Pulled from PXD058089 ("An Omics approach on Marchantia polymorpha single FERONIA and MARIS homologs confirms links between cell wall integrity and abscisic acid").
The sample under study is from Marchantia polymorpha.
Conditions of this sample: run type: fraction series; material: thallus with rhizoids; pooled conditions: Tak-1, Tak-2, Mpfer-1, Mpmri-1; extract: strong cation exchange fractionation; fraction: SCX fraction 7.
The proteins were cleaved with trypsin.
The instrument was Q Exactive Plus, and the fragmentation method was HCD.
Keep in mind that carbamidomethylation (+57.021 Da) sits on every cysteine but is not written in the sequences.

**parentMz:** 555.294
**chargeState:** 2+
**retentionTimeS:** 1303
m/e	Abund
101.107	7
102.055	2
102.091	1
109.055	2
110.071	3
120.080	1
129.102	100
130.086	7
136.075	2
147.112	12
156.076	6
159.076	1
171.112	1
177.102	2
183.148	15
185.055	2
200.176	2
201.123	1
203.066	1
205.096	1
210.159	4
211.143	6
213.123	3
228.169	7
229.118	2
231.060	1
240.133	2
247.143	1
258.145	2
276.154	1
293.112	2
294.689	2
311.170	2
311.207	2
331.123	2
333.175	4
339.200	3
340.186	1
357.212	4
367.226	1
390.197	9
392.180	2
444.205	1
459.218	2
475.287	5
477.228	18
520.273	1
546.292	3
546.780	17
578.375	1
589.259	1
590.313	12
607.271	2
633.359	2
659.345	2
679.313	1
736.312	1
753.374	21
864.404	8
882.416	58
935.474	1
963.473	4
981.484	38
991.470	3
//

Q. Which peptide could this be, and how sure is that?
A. KVEYLSGGEK (99%)

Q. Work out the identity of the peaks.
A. 101.107 is a1 | 102.055 is immonium E | 129.102 is y1-H2O | 130.086 is y1-NH3 | 136.075 is immonium Y | 147.112 is y1 | 200.176 is a2 | 201.123 is internal LS | 210.159 is b2-H2O | 211.143 is b2-NH3 | 228.169 is b2 | 229.118 is internal VE | 258.145 is y2-H2O | 276.154 is y2 | 293.112 is internal EY | 331.123 is internal SGGE | 333.175 is y3 | 339.200 is b3-H2O | 340.186 is b3-NH3 | 357.212 is b3 | 390.197 is y4 | 392.180 is internal VEY | 459.218 is y5-H2O | 477.228 is y5 | 520.273 is b4 | 546.292 is parent-H2O 2+ | 546.780 is parent-NH3 2+ | 590.313 is y6 | 633.359 is b5 | 753.374 is y7 | 864.404 is y8-H2O | 882.416 is y8 | 935.474 is a9 | 963.473 is b9 | 981.484 is y9

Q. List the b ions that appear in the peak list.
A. b2, b3, b4, b5 and b9.

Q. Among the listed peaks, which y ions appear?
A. y1, y2, y3, y4, y5, y6, y7, y8 and y9.

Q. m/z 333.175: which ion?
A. m/z: 333.175 | Ion: y3 | Description: the last 3 residues (GEK), charge 1+

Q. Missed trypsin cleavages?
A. Uncut after K1; total 1.